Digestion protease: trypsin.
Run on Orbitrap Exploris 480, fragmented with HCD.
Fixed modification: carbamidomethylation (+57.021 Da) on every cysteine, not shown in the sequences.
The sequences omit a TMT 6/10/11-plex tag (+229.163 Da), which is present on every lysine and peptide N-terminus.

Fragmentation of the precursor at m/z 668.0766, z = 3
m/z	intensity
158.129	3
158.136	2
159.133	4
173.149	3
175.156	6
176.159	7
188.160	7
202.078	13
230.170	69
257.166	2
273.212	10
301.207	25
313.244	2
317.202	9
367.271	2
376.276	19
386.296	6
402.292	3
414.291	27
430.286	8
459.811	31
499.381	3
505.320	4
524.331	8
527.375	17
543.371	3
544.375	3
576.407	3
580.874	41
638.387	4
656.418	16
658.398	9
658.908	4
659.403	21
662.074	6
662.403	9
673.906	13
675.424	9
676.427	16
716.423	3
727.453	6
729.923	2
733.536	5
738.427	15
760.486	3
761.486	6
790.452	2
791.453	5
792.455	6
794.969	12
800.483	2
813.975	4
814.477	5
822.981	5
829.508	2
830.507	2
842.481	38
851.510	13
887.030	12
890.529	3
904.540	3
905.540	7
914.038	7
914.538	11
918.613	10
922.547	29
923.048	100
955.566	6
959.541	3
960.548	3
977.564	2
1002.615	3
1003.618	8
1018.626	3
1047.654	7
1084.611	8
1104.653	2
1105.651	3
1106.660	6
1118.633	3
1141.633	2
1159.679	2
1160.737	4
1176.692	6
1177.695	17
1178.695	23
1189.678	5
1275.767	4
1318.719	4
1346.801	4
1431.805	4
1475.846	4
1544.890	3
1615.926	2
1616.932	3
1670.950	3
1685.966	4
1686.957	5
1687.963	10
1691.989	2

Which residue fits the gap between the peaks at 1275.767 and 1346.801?
Observed 71.034, residue mass 71.037, matched to alanine (A).

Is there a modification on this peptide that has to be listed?
No modification to report.

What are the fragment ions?
y1 +K = 376.28; y2 +K = 733.54; y2(2+) = 367.27; y4 +GQ = 918.61; y4(2+) = 459.81; y5 +E = 1047.65; y5(2+) = 524.33; y6 +I = 1160.74; y6(2+) = 580.87; y7 +D = 1275.77; y7(2+) = 638.39; y8 +A = 1346.80; y8(2+) = 673.91; y9 +E = 1475.85; y9(2+) = 738.43; y10(2+) +I = 794.97; y11(2+) +L = 851.51; b1 +A = 301.21; b2 +L = 414.29; b3 +I = 527.38; b4 +E = 656.42; b5 +A = 727.45; b6 +D = 842.48; b7 +I = 955.57; b8 +E = 1084.61; b9 +G = 1141.63; b11(2+) +QK = 813.98; a1 = 273.21; a2 = 386.30; a3 = 499.38; precursor-H2O(3+) = 662.07; precursor-NH3(3+) = 662.40; whole tag = 230.17; b11(2+) 13C = 814.48

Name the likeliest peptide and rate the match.
ALIEADIEGQKK
Est. probability: 99%
Competing matches: none

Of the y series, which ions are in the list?
y1, y2, y4, y5, y6, y7, y8, y9, y10 and y11.

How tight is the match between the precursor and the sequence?
0.0 ppm, based on a calculated m/z of 668.0766.

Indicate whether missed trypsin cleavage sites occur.
1, namely after K11.

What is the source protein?
Small ribosomal subunit protein bS1 (EG352_22115, A0A1Z3VXW2, Chryseobacterium indologenes), residues 203 to 214 (not unique: other genes encoding it, 3).